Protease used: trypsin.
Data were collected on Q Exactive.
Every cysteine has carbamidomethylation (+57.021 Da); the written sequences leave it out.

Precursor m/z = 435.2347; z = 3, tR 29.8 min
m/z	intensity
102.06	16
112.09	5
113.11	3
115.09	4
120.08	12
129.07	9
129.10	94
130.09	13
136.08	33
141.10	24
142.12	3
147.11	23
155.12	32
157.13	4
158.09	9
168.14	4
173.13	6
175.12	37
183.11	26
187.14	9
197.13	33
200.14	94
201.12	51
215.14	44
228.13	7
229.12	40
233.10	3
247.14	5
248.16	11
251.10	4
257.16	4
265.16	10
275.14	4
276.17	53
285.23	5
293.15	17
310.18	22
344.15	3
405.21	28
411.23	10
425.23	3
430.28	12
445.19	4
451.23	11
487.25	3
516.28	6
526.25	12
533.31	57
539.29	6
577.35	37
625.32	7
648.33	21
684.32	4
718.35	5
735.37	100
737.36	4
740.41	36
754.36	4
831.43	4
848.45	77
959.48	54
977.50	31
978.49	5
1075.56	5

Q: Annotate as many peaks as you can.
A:
* 175.12 = y1 +R
* 276.17 = y2 +T
* 405.21 = y3 +E
* 533.31 = y4 +K
* 648.33 = y5 +D
* 735.37 = y6 +S
* 848.45 = y7 +L
* 977.50 = y8 +E
* 228.13 = b2 +NI
* 158.09 = y1-NH3
* 516.28 = y4-NH3
* 718.35 = y6-NH3
* 831.43 = y7-NH3
* 959.48 = y8-H2O
* 310.18 = b3-NH3
* 754.36 = b7-NH3
* 200.14 = a2
* 173.13 = int LS-CO
* 183.11 = int LS-H2O
* 201.12 = int LS
* 229.12 = int VE
* 445.19 = int ELSD
* 102.06 = immonium E
* 112.09 = immonium R-NH3

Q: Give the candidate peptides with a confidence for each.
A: NIVELSDKETR
Confidence in the match: 0.99
Runners-up: none

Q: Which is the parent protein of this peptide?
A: ABC transporter ATP-binding protein (FUT82_05580, A0AAE6ISN8, Treponema phagedenis), residues 81 to 91.

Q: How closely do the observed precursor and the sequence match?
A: m/z calculated: 435.2333. Resulting error: +3.3 ppm.

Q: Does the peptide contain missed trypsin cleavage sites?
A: Cleavage was missed after K8, for a total of 1.

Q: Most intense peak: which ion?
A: m/z 735.37 is identified as y6, representing the last 6 residues (SDKETR), charge 1+.